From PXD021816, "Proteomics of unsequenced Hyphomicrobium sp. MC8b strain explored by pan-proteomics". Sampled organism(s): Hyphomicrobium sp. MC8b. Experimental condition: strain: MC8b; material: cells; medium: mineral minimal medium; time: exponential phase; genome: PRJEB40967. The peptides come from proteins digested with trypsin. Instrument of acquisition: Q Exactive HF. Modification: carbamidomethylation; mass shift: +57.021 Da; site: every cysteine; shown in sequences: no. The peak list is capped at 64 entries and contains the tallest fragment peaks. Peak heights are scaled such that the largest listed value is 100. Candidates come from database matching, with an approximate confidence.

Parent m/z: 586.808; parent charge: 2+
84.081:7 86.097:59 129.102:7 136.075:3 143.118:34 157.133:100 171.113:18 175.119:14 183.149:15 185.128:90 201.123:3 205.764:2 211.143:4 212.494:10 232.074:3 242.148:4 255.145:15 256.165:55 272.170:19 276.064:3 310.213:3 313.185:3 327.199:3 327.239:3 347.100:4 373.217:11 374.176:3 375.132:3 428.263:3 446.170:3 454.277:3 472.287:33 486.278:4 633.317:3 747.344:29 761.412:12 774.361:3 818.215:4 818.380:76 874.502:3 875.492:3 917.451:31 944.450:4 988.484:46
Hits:
#1 AIAVACDVTPR (50%)
#2 ALAVACDVTPR (50%)
The I/L forms fit the peaks equally well.
Measured neutral mass: 1171.601 Da
Matched peaks, taking the likeliest candidate: 86.097 imm L/I, 143.118 int(AV-CO), 157.133 a2, 171.113 int(AV), 175.119 y1, 185.128 b2, 201.123 int(VT), 232.074 int(AC), 242.148 int(AVA), 255.145 y2-NH3, 256.165 b3, 272.170 y2, 276.064 int(CD), 347.100 int(ACD), 373.217 y3, 374.176 y6²⁺, 375.132 int(CDV), 446.170 int(VACD), 454.277 y4-H2O, 472.287 y4, 747.344 y6, 818.380 y7, 917.451 y8, 988.484 y9